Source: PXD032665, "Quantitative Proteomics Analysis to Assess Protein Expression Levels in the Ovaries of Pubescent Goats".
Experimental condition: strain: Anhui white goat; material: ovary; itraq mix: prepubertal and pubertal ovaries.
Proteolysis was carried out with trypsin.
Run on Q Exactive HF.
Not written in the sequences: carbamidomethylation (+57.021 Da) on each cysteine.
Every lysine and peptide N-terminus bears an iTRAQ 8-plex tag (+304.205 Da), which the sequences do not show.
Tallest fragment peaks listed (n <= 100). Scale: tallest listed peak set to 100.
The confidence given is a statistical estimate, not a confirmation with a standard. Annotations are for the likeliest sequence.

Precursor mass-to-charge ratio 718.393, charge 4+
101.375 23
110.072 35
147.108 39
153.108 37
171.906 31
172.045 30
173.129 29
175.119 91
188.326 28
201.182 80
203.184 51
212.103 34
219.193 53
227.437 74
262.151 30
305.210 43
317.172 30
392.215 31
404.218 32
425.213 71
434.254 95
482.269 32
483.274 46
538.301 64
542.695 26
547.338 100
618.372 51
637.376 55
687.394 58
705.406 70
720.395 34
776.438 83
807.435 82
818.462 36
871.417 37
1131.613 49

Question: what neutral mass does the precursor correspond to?
2869.543 Da, where the mass equals 4 times (m/z − 1.00728).

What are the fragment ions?
ion	m/z
y1	175.12
y2	262.15
y3	425.21
y4	538.30
y5	637.38
y7	871.42
b1	434.25
b2	547.34
b3	618.37
b4	705.41
b9++	776.44
y7-CH4SO	807.44
b4-H2O	687.39
cleaved tag	305.21

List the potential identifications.
ELASLGKEDFTSLSM(+15.99)VLYSR
Conf.: near certain

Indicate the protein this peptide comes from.
Vitamin D-binding protein (GC, A0A452G129), residues 31 to 50.